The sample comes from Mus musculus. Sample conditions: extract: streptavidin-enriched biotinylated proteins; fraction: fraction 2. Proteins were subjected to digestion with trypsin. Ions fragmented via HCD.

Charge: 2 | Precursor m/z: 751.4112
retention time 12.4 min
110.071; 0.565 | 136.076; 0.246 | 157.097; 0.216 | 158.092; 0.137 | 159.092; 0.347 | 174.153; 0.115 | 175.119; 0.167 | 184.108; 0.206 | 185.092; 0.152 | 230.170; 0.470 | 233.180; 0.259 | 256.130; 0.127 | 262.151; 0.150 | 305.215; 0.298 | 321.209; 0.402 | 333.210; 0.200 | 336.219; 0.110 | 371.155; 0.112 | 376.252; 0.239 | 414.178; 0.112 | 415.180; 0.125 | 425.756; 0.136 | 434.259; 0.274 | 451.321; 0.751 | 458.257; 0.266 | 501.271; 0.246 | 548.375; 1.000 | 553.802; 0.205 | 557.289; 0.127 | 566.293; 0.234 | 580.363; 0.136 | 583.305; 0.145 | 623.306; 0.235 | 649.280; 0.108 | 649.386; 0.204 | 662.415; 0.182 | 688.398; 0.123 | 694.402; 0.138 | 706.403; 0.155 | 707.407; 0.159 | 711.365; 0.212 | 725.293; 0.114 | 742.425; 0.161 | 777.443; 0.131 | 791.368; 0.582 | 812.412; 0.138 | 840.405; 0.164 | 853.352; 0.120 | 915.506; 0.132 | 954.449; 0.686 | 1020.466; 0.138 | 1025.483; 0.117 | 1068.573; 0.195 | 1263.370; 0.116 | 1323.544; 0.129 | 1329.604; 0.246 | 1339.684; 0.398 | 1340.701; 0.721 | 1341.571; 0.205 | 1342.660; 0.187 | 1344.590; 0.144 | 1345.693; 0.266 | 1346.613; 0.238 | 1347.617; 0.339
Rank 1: (+304.21)-EYNENPK(+304.21)
Probability correct: 90%
PTMs: a TMTpro tag on the N-terminus and a TMTpro tag on K7
Chemical formula: C54[13C]14H106N12[15N]4O21
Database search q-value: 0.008
Source protein: X-linked retinitis pigmentosa GTPase regulator (Rpgr, Q9R0X5)
Position in protein: 897-903
Species: Mus musculus
Order not shown by the fragments: Y2-N3
Annotation:
110.071; 0.565 "unknown" | 136.076; 0.246 "Imm-Y" | 157.097; 0.216 "unknown" | 158.092; 0.137 "unknown" | 159.092; 0.347 "unknown" | 174.153; 0.115 "unknown" | 175.119; 0.167 "unknown" | 184.108; 0.206 "unknown" | 185.092; 0.152 "unknown" | 230.170; 0.470 "unknown" | 233.180; 0.259 "unknown" | 256.130; 0.127 "unknown" | 262.151; 0.150 "unknown" | 305.215; 0.298 "tag ion" | 321.209; 0.402 "unknown" | 333.210; 0.200 "unknown" | 336.219; 0.110 "unknown" | 371.155; 0.112 "unknown" | 376.252; 0.239 "unknown" | 414.178; 0.112 "unknown" | 415.180; 0.125 "unknown" | 425.756; 0.136 "unknown" | 434.259; 0.274 "b1" | 451.321; 0.751 "y1" | 458.257; 0.266 "unknown" | 501.271; 0.246 "unknown" | 548.375; 1.000 "y2" | 553.802; 0.205 "unknown" | 557.289; 0.127 "unknown" | 566.293; 0.234 "unknown" | 580.363; 0.136 "unknown" | 583.305; 0.145 "unknown" | 623.306; 0.235 "unknown" | 649.280; 0.108 "unknown" | 649.386; 0.204 "unknown" | 662.415; 0.182 "y3" | 688.398; 0.123 "unknown" | 694.402; 0.138 "unknown" | 706.403; 0.155 "unknown" | 707.407; 0.159 "unknown" | 711.365; 0.212 "b3" | 725.293; 0.114 "unknown" | 742.425; 0.161 "unknown" | 777.443; 0.131 "unknown" | 791.368; 0.582 "unknown" | 812.412; 0.138 "a4" | 840.405; 0.164 "b4" | 853.352; 0.120 "unknown" | 915.506; 0.132 "unknown" | 954.449; 0.686 "b5" | 1020.466; 0.138 "unknown" | 1025.483; 0.117 "unknown" | 1068.573; 0.195 "y6" | 1263.370; 0.116 "unknown" | 1323.544; 0.129 "unknown" | 1329.604; 0.246 "unknown" | 1339.684; 0.398 "unknown" | 1340.701; 0.721 "unknown" | 1341.571; 0.205 "unknown" | 1342.660; 0.187 "unknown" | 1344.590; 0.144 "unknown" | 1345.693; 0.266 "unknown" | 1346.613; 0.238 "unknown" | 1347.617; 0.339 "unknown"